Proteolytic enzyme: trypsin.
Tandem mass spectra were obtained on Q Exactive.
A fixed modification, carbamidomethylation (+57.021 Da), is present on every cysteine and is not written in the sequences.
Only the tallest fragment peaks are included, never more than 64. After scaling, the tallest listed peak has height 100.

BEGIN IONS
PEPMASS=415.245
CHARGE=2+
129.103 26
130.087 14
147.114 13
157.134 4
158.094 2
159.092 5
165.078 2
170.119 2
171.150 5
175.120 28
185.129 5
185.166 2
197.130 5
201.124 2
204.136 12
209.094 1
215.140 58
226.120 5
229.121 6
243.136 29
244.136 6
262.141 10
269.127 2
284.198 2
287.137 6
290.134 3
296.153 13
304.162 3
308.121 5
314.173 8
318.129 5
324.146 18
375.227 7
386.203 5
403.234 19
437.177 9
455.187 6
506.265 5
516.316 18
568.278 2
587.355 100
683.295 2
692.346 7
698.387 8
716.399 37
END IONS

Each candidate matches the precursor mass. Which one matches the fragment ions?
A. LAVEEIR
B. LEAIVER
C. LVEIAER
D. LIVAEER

Choice B (LEAIVER). Matching b and y ions: 4 for A, 8 for B, 3 for C and 3 for D.

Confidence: 99%
Ions assigned: y1 at 175.12 | y2 at 304.16 | y3 at 403.23 | y4 at 516.32 | y5 at 587.36 | y6 at 716.40 | b2 at 243.14 | b3 at 314.17 | y1-NH3 at 158.09 | y2-NH3 at 287.14 | y3-NH3 at 386.20 | y6-H2O at 698.39 | a2 at 215.14 | AI-CO internal at 157.13 | AI internal at 185.13 | VE-CO internal at 201.12 | VE internal at 229.12 | AIV internal at 284.20